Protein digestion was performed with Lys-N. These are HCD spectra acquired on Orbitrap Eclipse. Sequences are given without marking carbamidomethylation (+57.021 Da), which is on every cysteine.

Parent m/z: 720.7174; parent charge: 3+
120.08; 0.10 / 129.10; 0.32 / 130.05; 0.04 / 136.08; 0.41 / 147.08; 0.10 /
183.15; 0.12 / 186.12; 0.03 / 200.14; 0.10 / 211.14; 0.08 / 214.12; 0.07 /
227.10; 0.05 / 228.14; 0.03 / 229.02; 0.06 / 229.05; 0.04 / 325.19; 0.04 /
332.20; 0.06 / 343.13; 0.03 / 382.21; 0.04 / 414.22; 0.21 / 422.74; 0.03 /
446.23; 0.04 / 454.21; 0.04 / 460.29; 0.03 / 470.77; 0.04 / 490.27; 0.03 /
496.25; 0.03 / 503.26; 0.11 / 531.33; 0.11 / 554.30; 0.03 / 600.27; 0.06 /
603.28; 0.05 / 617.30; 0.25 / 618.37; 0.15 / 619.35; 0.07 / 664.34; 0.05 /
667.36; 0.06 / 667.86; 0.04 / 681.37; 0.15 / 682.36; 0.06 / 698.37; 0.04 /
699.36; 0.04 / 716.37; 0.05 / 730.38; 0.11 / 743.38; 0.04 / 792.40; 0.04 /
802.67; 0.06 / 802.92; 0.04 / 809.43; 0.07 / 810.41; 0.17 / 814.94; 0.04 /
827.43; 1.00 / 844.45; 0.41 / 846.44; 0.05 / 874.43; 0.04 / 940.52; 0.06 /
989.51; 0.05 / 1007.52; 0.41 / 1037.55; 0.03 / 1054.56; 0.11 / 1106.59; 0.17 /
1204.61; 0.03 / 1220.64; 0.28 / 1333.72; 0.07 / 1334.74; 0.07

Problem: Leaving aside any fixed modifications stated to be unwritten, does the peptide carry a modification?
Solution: No reportable modification.

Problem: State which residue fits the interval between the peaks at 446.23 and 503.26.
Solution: A gap of 57.03 fits glycine (G), residue mass 57.02.

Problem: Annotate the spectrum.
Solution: 147.08: y1 +Q, 332.20: y3 +GK, 446.23: y4 +N, 503.26: y5 +G, 617.30: y6 +N, 730.38: y7 +I, 827.43: y8 +P, 414.22: y8++, 940.52: y9 +L, 470.77: y9++, 1054.56: y10 +N, 200.14: b2 +KA, 460.29: b4 +FL, 531.33: b5 +A, 618.37: b6 +S, 844.45: b8 +PE, 422.74: b8++, 1007.52: b9 +Y, 1106.59: b10 +V, 1220.64: b11 +N, 1333.72: b12 +L, 667.36: b12++, 130.05: y1-NH3, 600.27: y6-NH3, 810.41: y8-NH3, 1037.55: y10-NH3, 989.51: b9-H2O, 183.15: internal LP-CO, 186.12: internal GK, 211.14: internal LP, 214.12: internal VN, 227.10: internal PE, 228.14: internal NL, 325.19: internal NLP, 343.13: internal NGNG, 382.21: internal PING, 490.27: internal YVNL, 496.25: internal PINGN, 603.28: internal PEYVN, 120.08: imm F, 136.08: imm Y

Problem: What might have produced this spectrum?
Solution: KAFLASPEYVNLPINGNGKQ
P(correct): 0.99

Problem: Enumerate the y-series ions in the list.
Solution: y1, y3, y4, y5, y6, y7, y8, y9 and y10.

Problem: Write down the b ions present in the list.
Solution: b2, b4, b5, b6, b8, b9, b10, b11 and b12.

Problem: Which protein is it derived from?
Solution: Glutathione S-transferase P (GSTP1, P09211), residues 191 to 210.

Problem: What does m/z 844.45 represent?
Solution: The annotation at m/z 844.45 is b8, which stands for the first 8 residues (KAFLASPE), charge 1+.